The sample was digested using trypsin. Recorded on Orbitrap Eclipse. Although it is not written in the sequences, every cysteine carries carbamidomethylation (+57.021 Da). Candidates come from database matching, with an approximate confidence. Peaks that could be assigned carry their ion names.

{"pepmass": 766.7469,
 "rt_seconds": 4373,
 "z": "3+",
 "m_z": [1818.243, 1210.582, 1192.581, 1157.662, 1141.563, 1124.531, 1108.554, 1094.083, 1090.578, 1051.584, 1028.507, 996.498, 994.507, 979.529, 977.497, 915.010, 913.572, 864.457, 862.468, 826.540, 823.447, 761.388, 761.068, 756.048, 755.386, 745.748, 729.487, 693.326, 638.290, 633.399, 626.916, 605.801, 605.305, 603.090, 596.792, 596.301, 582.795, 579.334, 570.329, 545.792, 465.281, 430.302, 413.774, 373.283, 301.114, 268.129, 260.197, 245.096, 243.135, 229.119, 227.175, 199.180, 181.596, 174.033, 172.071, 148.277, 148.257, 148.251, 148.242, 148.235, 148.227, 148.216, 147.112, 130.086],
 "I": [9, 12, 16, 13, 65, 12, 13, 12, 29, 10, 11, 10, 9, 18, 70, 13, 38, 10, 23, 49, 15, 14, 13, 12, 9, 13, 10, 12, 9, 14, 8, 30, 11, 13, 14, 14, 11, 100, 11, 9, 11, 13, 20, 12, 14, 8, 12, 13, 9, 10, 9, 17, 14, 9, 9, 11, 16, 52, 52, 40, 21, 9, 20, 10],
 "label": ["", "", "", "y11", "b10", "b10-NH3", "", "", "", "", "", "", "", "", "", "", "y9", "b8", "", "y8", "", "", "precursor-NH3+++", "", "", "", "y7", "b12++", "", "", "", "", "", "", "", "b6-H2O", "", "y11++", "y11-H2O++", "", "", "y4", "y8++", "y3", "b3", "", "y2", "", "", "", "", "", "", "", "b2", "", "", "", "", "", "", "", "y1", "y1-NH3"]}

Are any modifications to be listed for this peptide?
Yes, it carries oxidation on M12.

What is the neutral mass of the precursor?
First m/z − 1.00728, then × 3: 2297.219 Da.

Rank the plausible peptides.
#1 GNELISHLYNPM[Oxidation]SPSVLGLIK (0.99)

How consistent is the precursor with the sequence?
Theory gives m/z 766.7436; the error is then +4.3 ppm.